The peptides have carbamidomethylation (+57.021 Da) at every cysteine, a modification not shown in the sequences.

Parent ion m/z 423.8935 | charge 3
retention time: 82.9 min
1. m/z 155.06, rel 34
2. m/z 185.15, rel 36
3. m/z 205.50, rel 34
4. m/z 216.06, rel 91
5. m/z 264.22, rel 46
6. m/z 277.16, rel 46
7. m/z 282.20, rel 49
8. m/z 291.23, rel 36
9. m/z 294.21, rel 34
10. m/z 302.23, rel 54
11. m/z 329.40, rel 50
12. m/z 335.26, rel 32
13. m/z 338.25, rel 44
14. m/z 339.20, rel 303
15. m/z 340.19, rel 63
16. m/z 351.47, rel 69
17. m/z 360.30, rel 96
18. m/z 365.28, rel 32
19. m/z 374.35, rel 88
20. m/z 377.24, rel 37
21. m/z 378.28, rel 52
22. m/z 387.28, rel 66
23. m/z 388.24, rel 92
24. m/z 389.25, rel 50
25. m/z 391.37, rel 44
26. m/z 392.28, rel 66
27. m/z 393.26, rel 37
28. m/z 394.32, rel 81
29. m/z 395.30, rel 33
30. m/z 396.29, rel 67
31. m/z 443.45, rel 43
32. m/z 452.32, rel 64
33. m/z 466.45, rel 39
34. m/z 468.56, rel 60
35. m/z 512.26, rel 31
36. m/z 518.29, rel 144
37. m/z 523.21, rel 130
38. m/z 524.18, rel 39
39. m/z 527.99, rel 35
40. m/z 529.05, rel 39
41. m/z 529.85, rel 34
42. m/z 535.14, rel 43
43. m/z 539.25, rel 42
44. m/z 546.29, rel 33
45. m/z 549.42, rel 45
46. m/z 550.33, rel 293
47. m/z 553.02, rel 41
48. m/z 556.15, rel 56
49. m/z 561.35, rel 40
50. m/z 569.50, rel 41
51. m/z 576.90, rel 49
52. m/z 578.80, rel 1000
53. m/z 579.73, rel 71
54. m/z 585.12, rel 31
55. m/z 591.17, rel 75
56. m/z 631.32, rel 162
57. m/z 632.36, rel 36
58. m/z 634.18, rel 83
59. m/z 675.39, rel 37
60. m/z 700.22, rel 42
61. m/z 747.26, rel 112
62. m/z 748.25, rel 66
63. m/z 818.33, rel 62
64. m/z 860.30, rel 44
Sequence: LGYHFELAGPR[Label:13C(6)15N(4)] [0.99]
Mods: a heavy SILAC label on R11
Monoisotopic mass: 1268.6541 Da
Bond coverage: 7 of 10
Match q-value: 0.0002
Protein: Leiomodin-1 (LMOD1, P29536)
Residues: 450-460
Marked peaks: [(185.15, "y1"), (282.20, "y2"), (339.20, "y3"), (374.35, "b6(2+)"), (523.21, "y5"), (524.18, "y5 iso1"), (550.33, "y9(2+)"), (578.80, "y10(2+)"), (747.26, "b6"), (748.25, "b6 iso1"), (860.30, "b7")]

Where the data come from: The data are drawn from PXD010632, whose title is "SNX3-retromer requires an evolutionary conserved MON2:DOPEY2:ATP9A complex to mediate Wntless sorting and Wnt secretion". The sample material stems from Homo sapiens. The sample: strain: RPE-1; material: cell lysate; extract: GFP nanotrap immunoprecipitation; silac channels: GFP (light), GFP-SNX3 (medium), GFP-SNX12 (heavy). The protein sample was treated with trypsin for digestion. The instrument was LTQ Orbitrap Velos, and the fragmentation method was CID. The fragment scans are low resolution (about ±0.5 m/z).